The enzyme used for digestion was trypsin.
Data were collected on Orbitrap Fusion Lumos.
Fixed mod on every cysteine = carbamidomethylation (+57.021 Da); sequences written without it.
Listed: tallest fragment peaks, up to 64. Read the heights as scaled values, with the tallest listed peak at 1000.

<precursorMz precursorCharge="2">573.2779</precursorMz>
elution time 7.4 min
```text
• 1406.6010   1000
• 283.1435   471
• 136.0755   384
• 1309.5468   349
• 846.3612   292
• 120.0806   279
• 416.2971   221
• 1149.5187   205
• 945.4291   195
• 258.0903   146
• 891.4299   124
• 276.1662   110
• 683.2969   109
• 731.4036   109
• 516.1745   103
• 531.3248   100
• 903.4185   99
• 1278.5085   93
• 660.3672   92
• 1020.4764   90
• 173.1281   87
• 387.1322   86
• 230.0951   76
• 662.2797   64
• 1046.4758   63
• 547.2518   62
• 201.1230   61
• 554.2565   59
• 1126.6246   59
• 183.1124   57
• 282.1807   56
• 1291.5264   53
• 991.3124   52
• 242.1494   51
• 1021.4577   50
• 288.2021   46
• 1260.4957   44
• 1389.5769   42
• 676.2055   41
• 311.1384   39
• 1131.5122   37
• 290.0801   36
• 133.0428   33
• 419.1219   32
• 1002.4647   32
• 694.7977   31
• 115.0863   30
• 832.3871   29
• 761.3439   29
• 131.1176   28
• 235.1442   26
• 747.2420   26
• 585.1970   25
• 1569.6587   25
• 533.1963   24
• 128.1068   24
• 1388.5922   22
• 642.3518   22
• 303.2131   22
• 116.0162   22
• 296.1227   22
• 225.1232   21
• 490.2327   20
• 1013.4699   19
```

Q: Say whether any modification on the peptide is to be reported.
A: No, none to report.

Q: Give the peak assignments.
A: y2+ (276.1662), y4+ (554.2565), y5+ (683.2969), y6+ (846.3612), y7+ (945.4291), y8+ (1046.4758), b2+ (201.1230), b2-H2O+ (183.1124), b3-H2O+ (282.1807), a2+ (173.1281), Imm-Y (136.0755)

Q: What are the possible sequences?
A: VTVYEYDTR
Conf.: secure, 99%
Probably mixed in: FYPCEECAEDLRK, 3+, precursor 572.92. Ions: y2+ (303.2131), b2+ (311.1384), y3+ (416.2971), y4+ (531.3248), y5+ (660.3672), y6+ (731.4036), y7+ (891.4299), y8+ (1020.4764), y9+ (1149.5187), y10+ (1309.5468), y11+ (1406.6010), y12+ (1569.6587)